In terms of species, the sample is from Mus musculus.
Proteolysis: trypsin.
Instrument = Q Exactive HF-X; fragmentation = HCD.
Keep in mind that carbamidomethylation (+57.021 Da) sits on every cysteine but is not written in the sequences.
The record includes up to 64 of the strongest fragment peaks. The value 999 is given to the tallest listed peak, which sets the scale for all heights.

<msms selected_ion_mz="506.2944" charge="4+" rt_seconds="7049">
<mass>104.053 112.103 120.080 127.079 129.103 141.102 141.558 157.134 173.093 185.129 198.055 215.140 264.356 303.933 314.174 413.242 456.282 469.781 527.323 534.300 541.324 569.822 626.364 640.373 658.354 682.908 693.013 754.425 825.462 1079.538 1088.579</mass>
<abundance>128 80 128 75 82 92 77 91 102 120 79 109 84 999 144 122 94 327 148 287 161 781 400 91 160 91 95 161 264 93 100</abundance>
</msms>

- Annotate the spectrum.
  541.324 is y(4) | 754.425 is y(6) +NV | 825.462 is y(7) +A | 413.242 is y(7)²⁺ | 469.781 is y(8)²⁺ +I | 534.300 is y(9)²⁺ +E | 569.822 is y(10)²⁺ +A | 626.364 is y(11)²⁺ +L | 682.908 is y(12)²⁺ +L | 215.140 is b(2) +LT | 456.282 is b(4) +QL | 527.323 is b(5) +A | 658.354 is b(6) +M | 129.103 is y(1)-H2O | 157.134 is internal-LA-CO | 185.129 is internal-LA | 314.174 is internal-LAE | 104.053 is imm M

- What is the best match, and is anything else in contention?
  LTQLAMLLAEIANVTHRK
Match confidence: 0.99

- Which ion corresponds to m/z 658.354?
  The ion at m/z 658.354 is b(6), corresponding to the first 6 residues (LTQLAM), charge 1+.